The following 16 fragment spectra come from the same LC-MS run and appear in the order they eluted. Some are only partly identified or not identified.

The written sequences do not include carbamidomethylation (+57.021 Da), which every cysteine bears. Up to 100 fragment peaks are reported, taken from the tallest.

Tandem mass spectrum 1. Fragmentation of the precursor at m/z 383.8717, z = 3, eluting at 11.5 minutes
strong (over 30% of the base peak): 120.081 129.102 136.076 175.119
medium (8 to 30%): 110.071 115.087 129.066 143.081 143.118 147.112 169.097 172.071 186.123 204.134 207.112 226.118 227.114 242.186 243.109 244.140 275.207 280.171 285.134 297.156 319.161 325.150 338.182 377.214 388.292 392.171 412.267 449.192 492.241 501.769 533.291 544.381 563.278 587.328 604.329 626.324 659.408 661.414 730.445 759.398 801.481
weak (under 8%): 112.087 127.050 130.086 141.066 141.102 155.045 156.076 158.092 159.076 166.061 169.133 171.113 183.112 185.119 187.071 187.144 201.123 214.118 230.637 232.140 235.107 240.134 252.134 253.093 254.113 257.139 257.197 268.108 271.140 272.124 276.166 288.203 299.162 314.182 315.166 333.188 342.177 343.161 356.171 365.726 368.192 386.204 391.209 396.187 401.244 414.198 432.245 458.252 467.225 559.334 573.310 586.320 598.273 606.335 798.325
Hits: {"FSRPVADTTR": 0.99}
Modifications: none; Elemental formula: C49H80N16O16; Precursor mass error: -0.5 ppm; Source protein: Catecholate siderophore receptor Fiu (fiu, Q8X7W7); Species: Escherichia coli; Measured neutral mass: 1148.593 Da; Order not fixed by the main ion series: P4-V5
Annotation: 112.087 [Imm-R-NH3]; 120.081 [Imm-F]; 158.092 [y1-NH3]; 175.119 [y1]; 207.112 [a2]; 235.107 [b2]; 276.166 [y2]; 377.214 [y3]; 391.209 [b3]; 458.252 [y8 2+]; 492.241 [y4]; 501.769 [y9 2+]; 559.334 [a5]; 563.278 [y5]; 587.328 [b5]; 759.398 [y7]
Likely interfering peptide: FHAGANVGCGR (3+), giving 232.140 [y2]; 285.134 [b2]; 356.171 [b3]; 392.171 [y3]; 449.192 [y4]; 598.273 [b6]

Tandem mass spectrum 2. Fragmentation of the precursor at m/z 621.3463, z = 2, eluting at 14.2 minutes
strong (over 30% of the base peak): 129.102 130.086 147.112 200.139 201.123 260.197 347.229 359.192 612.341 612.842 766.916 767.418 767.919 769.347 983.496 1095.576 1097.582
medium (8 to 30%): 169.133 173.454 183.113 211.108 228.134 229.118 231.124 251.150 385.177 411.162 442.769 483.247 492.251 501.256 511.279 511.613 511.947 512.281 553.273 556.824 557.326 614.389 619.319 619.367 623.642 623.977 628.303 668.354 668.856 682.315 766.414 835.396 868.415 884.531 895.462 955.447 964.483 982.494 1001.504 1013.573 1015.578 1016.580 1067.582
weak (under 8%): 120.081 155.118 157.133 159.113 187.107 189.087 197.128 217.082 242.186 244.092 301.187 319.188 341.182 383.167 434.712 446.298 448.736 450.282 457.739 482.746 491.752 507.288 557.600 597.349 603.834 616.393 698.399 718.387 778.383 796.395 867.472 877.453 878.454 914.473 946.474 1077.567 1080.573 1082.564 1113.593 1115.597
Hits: {"EVENRPAVSLK": 0.99}
Modifications: none; Elemental formula: C53H92N16O18; Precursor mass error: +0.4 ppm; Source protein: Uncharacterized protein YjbR (yjbR, P0AF51); Species: Escherichia coli; Measured neutral mass: 1240.678 Da; Order not fixed by the main ion series: N4-R5, P6-A7
Annotation: 129.102 [y1-H2O]; 130.086 [y1-NH3]; 147.112 [y1]; 159.113 [internal VS-CO]; 187.107 [internal VS]; 201.123 [a2]; 211.108 [b2-H2O]; 229.118 [b2]; 242.186 [y2-H2O]; 244.092 [internal EN]; 260.197 [y2]; 347.229 [y3]; 442.769 [y8 2+]; 446.298 [y4]; 482.746 [b9-H2O 2+]; 491.752 [b9 2+]; 507.288 [y9 2+]; 556.824 [y10 2+]; 557.326 [y10 2+ iso1]; 612.341 [precursor-H2O 2+]; 612.842 [precursor-H2O 2+ iso1]; 614.389 [y6]; 628.303 [b5]; 778.383 [b7-H2O]; 796.395 [b7]; 867.472 [a8]; 877.453 [b8-H2O]; 878.454 [b8-H2O iso1]; 884.531 [y8]; 895.462 [b8]; 964.483 [b9-H2O]; 982.494 [b9]; 1013.573 [y9]; 1067.582 [a10]; 1077.567 [b10-H2O]; 1095.576 [b10]

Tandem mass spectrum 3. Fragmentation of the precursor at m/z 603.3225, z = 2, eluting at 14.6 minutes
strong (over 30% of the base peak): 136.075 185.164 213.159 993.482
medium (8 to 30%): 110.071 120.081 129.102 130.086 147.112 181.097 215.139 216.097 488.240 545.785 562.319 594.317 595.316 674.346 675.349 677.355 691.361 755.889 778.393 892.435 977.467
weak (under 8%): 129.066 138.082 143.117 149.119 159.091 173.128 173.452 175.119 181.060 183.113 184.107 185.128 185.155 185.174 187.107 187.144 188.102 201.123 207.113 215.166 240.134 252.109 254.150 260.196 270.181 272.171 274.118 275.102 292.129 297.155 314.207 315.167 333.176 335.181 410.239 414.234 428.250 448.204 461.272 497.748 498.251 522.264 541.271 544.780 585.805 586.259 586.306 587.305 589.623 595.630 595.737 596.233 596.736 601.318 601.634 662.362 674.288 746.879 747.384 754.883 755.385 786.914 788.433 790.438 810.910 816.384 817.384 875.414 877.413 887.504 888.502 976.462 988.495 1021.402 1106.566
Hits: {"VLTNSETNSIK": 0.99}
Modifications: none; Elemental formula: C50H88N14O20; Precursor mass error: +0.4 ppm; Source protein: Uncharacterized protein YjbD (yjbD, P32685); Species: Escherichia coli; Measured neutral mass: 1204.630 Da; Order not fixed by the main ion series: N8-S9
Annotation: 129.102 [y1-H2O]; 130.086 [y1-NH3]; 147.112 [y1]; 173.128 [internal SI-CO]; 183.113 [internal SI-H2O]; 185.164 [a2]; 187.144 [internal LT-CO]; 188.102 [internal TN-CO]; 201.123 [internal SI]; 213.159 [b2]; 215.139 [internal LT]; 216.097 [internal TN]; 260.196 [y2]; 297.155 [internal NSI-H2O]; 314.207 [b3]; 315.167 [internal NSI]; 410.239 [b4-H2O]; 428.250 [b4]; 461.272 [y4]; 488.240 [y9-H2O 2+]; 498.251 [b5-NH3]; 544.780 [y10-H2O 2+]; 562.319 [y5]; 594.317 [precursor-H2O 2+]; 691.361 [y6]; 778.393 [y7]; 875.414 [y8-NH3]; 892.435 [y8]; 976.462 [y9-NH3]; 993.482 [y9]; 1106.566 [y10]

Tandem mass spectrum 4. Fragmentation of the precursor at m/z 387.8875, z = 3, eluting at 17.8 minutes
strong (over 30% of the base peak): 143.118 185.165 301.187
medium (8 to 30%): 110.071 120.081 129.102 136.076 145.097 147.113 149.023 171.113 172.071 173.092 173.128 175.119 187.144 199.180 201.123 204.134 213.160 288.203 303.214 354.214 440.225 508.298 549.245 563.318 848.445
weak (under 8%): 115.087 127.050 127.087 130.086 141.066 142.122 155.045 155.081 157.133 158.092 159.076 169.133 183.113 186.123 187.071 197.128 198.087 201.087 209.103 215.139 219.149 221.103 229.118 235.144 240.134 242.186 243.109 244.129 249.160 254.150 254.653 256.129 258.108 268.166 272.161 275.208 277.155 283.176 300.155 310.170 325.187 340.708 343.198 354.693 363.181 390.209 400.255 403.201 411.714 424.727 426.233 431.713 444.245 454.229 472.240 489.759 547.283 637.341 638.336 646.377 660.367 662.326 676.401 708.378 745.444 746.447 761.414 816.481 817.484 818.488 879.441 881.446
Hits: {"LTVSTIEDKR": 0.90}
Modifications: none; Elemental formula: C49H88N14O18; Precursor mass error: +0.5 ppm; Source protein: HTH-type transcriptional regulator YhaJ (yhaJ, P67661); Species: Escherichia coli; Measured neutral mass: 1160.641 Da; Order not fixed by the main ion series: L1-T2, E7-D8
Annotation: 158.092 [y1-NH3]; 175.119 [y1]; 187.144 [a2]; 197.128 [b2-H2O]; 215.139 [b2]; 303.214 [y2]; 424.727 [y7 2+]; 547.283 [y4]; 660.367 [y5]; 761.414 [y6]; 848.445 [y7]

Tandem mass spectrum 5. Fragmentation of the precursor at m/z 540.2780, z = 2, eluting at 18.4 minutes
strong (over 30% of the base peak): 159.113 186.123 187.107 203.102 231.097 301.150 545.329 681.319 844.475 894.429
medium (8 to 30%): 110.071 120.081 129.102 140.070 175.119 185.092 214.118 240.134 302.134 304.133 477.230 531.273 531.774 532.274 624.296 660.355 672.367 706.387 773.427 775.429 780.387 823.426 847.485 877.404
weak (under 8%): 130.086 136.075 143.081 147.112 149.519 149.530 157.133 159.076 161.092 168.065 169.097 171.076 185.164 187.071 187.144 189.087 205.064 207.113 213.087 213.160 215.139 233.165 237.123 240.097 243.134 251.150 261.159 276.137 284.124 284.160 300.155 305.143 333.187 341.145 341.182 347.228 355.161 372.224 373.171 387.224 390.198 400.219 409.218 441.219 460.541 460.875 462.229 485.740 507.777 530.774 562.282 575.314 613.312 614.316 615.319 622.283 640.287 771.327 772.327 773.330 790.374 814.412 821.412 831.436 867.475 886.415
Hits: {"QQTFIESAR": 0.75}
Measured neutral mass: 1078.541 Da
Annotation: 120.081 [Imm-F]; 175.119 [y1]; 240.097 [b2-NH3]; 333.187 [y3]; 341.145 [b3-NH3]; 462.229 [y4]; 531.273 [precursor-H2O 2+]; 531.774 [precursor-H2O 2+ iso1]; 532.274 [precursor-H2O 2+ iso2]; 575.314 [y5]; 823.426 [y7]
Likely interfering peptide: SVNVGFSGGEK (2+), giving 147.112 [y1]; 187.107 [b2]; 301.150 [b3]; 390.198 [y4]; 400.219 [b4]; 477.230 [y5]; 624.296 [y6]; 681.319 [y7]; 780.387 [y8]; 894.429 [y9]

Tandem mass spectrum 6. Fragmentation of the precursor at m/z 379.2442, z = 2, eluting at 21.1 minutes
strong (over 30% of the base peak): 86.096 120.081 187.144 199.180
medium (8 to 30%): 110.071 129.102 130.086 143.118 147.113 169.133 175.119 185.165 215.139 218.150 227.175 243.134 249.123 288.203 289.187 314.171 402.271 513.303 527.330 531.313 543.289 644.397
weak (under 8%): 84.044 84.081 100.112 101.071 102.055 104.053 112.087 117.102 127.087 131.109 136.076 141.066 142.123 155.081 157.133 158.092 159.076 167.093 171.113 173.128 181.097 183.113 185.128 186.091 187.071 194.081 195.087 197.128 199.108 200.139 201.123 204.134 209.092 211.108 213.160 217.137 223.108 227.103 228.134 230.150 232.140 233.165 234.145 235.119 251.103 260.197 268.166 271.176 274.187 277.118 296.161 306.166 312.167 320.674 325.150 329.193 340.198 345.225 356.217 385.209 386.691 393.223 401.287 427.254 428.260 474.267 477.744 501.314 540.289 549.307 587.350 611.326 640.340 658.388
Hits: {"ELIAAIK": 0.40}
Measured neutral mass: 756.474 Da
Annotation: 84.044 [Imm-E-H2O]; 84.081 [Imm-K-NH3]; 86.096 [Imm-L/I]; 102.055 [a1]; 129.102 [y1-H2O]; 130.086 [y1-NH3]; 147.113 [y1]; 215.139 [a2]; 243.134 [b2]; 260.197 [y2]; 356.217 [b3]; 402.271 [y4]; 427.254 [b4]

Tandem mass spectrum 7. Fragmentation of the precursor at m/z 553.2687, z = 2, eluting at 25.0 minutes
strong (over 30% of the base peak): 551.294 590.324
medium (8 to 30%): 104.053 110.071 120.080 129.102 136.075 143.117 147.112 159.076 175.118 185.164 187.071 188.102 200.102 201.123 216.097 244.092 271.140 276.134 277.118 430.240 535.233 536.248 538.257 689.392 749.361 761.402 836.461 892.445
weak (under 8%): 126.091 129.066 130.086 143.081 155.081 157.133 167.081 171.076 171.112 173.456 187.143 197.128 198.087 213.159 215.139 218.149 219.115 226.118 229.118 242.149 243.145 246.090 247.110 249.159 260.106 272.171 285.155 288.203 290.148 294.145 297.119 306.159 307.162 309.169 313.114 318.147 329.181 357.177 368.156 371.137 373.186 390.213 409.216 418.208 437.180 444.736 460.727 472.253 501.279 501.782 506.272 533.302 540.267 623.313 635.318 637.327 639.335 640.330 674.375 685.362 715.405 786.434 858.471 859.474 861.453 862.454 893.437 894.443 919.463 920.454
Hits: {"DAGLNVVM[+15.9949]DR": 0.99}
Modifications: oxidation on M8; Elemental formula: C44H76N14O17S; Precursor mass error: -0.5 ppm; Source protein: Uncharacterized protein YccU (yccU, P75874); Species: Escherichia coli; Measured neutral mass: 1104.523 Da; Order not fixed by the main ion series: D1-A2
Annotation: 104.053 [Imm-M]; 159.076 [a2]; 175.118 [y1]; 187.071 [b2]; 216.097 [a3]; 244.092 [b3]; 290.148 [y2]; 329.181 [a4]; 357.177 [b4]; 437.180 [y3]; 472.253 [y4-CH4SO]; 536.248 [y4]; 635.318 [y5]; 685.362 [y6-CH4SO]; 749.361 [y6]; 919.463 [y8]

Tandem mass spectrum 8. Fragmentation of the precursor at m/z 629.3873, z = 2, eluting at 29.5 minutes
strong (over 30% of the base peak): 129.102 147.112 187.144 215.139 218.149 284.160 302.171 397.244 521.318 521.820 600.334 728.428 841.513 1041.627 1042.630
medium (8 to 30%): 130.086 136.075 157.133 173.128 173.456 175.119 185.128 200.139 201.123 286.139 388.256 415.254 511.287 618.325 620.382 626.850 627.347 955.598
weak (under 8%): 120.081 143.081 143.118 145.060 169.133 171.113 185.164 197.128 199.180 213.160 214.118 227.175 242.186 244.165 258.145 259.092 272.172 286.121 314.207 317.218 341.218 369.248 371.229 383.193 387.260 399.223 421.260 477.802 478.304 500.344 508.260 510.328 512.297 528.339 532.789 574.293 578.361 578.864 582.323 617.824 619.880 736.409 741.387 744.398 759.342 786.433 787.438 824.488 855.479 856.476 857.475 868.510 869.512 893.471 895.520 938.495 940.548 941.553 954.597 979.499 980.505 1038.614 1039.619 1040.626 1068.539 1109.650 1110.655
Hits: unidentified
Measured neutral mass: 1256.760 Da
A peptide near this m/z would explain some peaks: TLSIIKPDAVAK (2+), giving 147.112 [y1]; 215.139 [b2]; 218.149 [y2]; 302.171 [b3]; 317.218 [y3]; 388.256 [y4]; 415.254 [b4]; 528.339 [b5]; 600.334 [y6]; 728.428 [y7]; 841.513 [y8]; 868.510 [b8]; 954.597 [y9]; 1038.614 [b10]; 1041.627 [y10]; 1109.650 [b11]

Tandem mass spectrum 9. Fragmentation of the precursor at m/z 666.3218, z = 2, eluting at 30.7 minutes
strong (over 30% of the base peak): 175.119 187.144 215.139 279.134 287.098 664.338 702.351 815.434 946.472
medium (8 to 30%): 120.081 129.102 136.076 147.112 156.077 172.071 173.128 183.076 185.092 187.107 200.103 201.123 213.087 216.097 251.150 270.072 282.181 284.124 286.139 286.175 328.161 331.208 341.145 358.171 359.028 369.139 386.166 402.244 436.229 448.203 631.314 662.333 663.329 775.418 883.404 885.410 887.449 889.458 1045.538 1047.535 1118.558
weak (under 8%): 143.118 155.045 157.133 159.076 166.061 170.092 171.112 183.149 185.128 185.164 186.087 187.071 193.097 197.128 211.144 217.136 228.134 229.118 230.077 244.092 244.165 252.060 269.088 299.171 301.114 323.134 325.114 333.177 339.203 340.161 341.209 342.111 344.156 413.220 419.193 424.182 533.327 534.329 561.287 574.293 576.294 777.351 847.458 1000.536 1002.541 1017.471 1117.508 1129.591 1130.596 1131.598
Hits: {"GNDVMIANDNLR": 0.99}
Modifications: none; Elemental formula: C53H90N18O20S; Precursor mass error: -0.7 ppm; Source protein: Trk system potassium uptake protein TrkA (trkA, P0AGJ0); Species: Escherichia coli; Measured neutral mass: 1330.629 Da; Order not fixed by the main ion series: G1-N2, N8-D9, N10-L11
Annotation: 155.045 [b2-NH3]; 172.071 [b2]; 175.119 [y1]; 269.088 [b3-H2O]; 270.072 [b3-NH3]; 287.098 [b3]; 299.171 [internal IAN]; 301.114 [internal AND]; 358.171 [a4]; 369.139 [b4-NH3]; 386.166 [b4]; 402.244 [y3]; 631.314 [y5]; 702.351 [y6]; 815.434 [y7]; 946.472 [y8]; 1045.538 [y9]

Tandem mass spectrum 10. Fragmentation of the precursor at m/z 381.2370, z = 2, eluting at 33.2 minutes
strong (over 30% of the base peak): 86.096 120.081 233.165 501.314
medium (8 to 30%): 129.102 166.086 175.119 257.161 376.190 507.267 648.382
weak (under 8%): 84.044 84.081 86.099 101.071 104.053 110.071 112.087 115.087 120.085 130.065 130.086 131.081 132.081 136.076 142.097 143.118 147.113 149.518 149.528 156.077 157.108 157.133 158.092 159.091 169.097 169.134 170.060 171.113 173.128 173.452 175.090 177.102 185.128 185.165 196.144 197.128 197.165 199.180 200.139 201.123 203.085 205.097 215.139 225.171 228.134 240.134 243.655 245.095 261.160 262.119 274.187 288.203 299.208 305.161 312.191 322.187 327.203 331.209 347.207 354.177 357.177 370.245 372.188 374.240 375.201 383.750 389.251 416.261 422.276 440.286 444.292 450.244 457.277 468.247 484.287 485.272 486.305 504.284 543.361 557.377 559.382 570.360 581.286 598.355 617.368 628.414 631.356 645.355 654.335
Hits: {"FGLLGVR": 0.70}
Measured neutral mass: 760.459 Da
Annotation: 86.096 [Imm-L/I]; 112.087 [Imm-R-NH3]; 120.081 [Imm-F]; 157.108 [y1-H2O]; 158.092 [y1-NH3]; 175.119 [y1]; 177.102 [a2]; 205.097 [b2]; 257.161 [y2-NH3]; 274.187 [y2]; 331.209 [y3]; 444.292 [y4]; 557.377 [y5]

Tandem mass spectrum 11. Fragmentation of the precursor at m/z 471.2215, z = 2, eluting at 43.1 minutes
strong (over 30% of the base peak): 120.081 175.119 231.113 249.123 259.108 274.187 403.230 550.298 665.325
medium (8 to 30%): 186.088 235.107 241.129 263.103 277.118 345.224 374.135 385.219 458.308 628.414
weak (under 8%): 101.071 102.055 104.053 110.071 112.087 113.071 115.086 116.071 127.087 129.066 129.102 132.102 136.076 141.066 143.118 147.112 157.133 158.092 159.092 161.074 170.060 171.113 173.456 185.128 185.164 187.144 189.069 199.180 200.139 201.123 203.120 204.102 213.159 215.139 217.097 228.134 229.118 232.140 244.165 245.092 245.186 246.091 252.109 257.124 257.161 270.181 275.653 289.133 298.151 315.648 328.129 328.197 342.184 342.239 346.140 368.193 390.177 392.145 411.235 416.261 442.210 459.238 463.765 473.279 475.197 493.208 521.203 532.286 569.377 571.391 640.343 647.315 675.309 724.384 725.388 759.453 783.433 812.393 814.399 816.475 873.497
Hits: {"EFDFEVR": 0.99}
Modifications: none; Elemental formula: C43H60N10O14; Precursor mass error: -0.6 ppm; Source protein: Serine--tRNA ligase (serS, P0A8L3); Species: Escherichia coli; Measured neutral mass: 940.428 Da; Order not fixed by the main ion series: none
Annotation: 102.055 [a1]; 112.087 [Imm-R-NH3]; 120.081 [Imm-F]; 158.092 [y1-NH3]; 175.119 [y1]; 201.123 [internal EV-CO]; 229.118 [internal EV]; 235.107 [internal FD-CO]; 249.123 [a2]; 257.161 [y2-NH3]; 259.108 [b2-H2O]; 263.103 [internal FD]; 274.187 [y2]; 275.653 [y4 2+]; 277.118 [b2]; 374.135 [b3-H2O]; 385.219 [y3-H2O]; 392.145 [b3]; 403.230 [y3]; 521.203 [b4-H2O]; 532.286 [y4-H2O]; 550.298 [y4]; 647.315 [y5-H2O]; 665.325 [y5]; 812.393 [y6]

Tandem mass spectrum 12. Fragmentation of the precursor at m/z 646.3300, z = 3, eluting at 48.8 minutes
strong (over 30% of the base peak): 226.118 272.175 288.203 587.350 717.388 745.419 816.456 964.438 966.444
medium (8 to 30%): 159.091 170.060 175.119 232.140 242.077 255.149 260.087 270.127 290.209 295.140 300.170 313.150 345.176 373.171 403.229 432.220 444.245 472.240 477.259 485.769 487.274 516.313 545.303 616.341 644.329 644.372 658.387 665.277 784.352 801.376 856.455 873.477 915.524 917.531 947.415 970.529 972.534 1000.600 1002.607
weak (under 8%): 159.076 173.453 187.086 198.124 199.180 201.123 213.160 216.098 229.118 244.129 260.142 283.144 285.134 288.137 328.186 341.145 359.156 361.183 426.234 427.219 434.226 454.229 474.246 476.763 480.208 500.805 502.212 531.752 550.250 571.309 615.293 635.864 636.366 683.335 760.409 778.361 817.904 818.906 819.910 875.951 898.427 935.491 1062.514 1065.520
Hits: not identified
Measured neutral mass: 1935.968 Da

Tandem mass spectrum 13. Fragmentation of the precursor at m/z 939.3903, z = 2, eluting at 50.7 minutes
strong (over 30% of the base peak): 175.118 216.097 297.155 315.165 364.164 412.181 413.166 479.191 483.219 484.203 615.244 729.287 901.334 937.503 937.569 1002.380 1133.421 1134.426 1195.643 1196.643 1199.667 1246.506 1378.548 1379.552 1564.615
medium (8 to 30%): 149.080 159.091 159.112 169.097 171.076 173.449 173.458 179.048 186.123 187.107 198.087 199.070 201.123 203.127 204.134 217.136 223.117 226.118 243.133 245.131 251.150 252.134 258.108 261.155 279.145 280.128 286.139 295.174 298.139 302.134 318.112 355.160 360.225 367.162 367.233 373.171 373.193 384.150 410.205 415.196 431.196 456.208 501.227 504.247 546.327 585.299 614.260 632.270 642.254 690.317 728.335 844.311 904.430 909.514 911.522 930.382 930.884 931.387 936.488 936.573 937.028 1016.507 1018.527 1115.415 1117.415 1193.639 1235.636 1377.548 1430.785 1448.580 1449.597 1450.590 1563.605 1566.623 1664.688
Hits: {"QSVDAMLMTGDSYDCGK": 0.99}
Modifications: only the fixed ones; Elemental formula: C75H120N20O30S3; Precursor mass error: +1.0 ppm; Source protein: UTP--glucose-1-phosphate uridylyltransferase (galF, P0AAB7); Species: Escherichia coli; Measured neutral mass: 1876.766 Da; Order not fixed by the main ion series: Q1-S2, G16-K17
Annotation: 186.123 [y2-H2O]; 187.107 [y2-NH3]; 198.087 [b2-H2O]; 199.070 [b2-NH3]; 204.134 [y2]; 216.097 [b2]; 217.136 [internal ML-CO]; 245.131 [internal ML]; 286.139 [internal VDA]; 297.155 [b3-H2O]; 298.139 [b3-NH3]; 302.134 [internal SVD]; 315.165 [b3]; 318.112 [internal DAM]; 364.164 [y3]; 373.171 [internal SVDA]; 412.181 [b4-H2O]; 413.166 [b4-NH3]; 431.196 [internal DAML]; 479.191 [y4]; 483.219 [b5-H2O]; 484.203 [b5-NH3]; 501.227 [b5]; 614.260 [b6-H2O]; 615.244 [b6-NH3]; 632.270 [b6]; 642.254 [y5]; 729.287 [y6]; 844.311 [y7]; 901.334 [y8]; 930.382 [precursor-H2O 2+]; 930.884 [precursor-H2O 2+ iso1]; 931.387 [precursor-H2O 2+ iso2]; 1002.380 [y9]; 1115.415 [y10-H2O]; 1133.421 [y10]; 1134.426 [y10 iso1]; 1246.506 [y11]; 1377.548 [y12]; 1378.548 [y12 iso1]; 1379.552 [y12 iso2]; 1448.580 [y13]; 1563.605 [y14]; 1564.615 [y14 iso1]

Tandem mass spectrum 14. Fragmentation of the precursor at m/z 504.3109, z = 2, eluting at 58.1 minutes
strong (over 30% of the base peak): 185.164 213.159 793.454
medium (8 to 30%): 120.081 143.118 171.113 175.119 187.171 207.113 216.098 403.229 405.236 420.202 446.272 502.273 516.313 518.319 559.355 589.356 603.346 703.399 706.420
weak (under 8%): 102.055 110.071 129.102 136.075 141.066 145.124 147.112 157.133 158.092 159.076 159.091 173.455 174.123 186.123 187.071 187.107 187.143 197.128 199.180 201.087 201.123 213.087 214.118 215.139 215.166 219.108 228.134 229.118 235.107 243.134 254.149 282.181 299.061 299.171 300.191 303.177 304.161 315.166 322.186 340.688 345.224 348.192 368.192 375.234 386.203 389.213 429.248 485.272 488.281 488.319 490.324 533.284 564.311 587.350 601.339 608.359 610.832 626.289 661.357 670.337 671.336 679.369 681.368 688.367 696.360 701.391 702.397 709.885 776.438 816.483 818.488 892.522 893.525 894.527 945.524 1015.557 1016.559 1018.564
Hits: none found
Measured neutral mass: 1006.607 Da
A peptide near this m/z would explain some peaks: LVSFITGLR (2+), giving 175.119 [y1]; 213.159 [b2]; 300.191 [b3]; 345.224 [y3]; 446.272 [y4]; 559.355 [y5]; 706.420 [y6]; 793.454 [y7]; 892.522 [y8]

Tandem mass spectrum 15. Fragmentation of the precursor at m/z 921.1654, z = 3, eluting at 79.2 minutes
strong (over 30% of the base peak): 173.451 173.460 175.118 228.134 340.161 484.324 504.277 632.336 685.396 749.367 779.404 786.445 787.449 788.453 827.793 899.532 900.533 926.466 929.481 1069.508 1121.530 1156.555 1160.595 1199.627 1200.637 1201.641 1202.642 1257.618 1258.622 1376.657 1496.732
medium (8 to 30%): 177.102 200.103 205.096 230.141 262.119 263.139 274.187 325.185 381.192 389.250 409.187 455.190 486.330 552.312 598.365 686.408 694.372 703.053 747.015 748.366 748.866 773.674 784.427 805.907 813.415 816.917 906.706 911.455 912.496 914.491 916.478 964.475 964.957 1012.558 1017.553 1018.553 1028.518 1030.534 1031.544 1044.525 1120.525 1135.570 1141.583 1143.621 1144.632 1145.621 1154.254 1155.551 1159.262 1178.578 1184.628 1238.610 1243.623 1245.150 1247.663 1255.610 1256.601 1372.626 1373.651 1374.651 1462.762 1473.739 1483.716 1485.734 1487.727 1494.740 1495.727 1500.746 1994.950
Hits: no reliable match
Measured neutral mass: 2760.474 Da

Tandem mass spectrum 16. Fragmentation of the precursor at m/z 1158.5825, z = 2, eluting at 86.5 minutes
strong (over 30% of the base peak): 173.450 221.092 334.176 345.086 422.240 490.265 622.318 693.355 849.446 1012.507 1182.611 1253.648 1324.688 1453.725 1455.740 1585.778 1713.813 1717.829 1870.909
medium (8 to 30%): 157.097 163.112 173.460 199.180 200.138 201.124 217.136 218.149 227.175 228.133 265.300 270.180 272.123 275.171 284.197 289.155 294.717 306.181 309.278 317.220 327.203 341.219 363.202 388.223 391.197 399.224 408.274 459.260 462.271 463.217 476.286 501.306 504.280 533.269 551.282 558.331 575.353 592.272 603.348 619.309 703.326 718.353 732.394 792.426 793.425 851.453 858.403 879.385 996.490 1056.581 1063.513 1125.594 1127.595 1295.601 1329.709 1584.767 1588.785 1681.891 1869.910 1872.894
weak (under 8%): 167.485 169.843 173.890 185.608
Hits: {"YGILGVEMEAAGIYGVAAEFGAK": 0.99}
Modifications: none; Elemental formula: C106H162N24O32S; Precursor mass error: -0.1 ppm; Source protein: Purine nucleoside phosphorylase DeoD-type (deoD, P0ABP9); Species: Escherichia coli; Measured neutral mass: 2315.150 Da; Order not fixed by the main ion series: Y1-G2, A22-K23
Annotation: 157.097 [internal GV]; 199.180 [internal IL-CO]; 200.138 [y2-H2O]; 201.124 [y2-NH3]; 218.149 [y2]; 221.092 [b2]; 227.175 [internal IL]; 228.133 [internal GVA]; 270.180 [internal LGV]; 272.123 [internal EAA]; 275.171 [y3]; 284.197 [internal GIL]; 306.181 [a3]; 334.176 [b3]; 341.219 [internal GILG]; 391.197 [internal GIYG]; 399.224 [internal LGVE]; 422.240 [y4]; 476.286 [a5]; 504.280 [b5]; 533.269 [y5-H2O]; 551.282 [y5]; 575.353 [a6]; 603.348 [b6]; 622.318 [y6]; 693.355 [y7]; 732.394 [b7]; 792.426 [y8]; 849.446 [y9]; 1012.507 [y10]; 1063.513 [b10]; 1125.594 [y11]; 1182.611 [y12]; 1253.648 [y13]; 1324.688 [y14]; 1453.725 [y15]; 1584.767 [y16]; 1713.813 [y17]; 1869.910 [y19]; 1870.909 [y19 iso1]

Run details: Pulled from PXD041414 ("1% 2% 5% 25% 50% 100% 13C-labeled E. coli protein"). The sample was obtained from Escherichia coli. Proteolysis: trypsin. MS instrument: Orbitrap Fusion | fragmentation: HCD.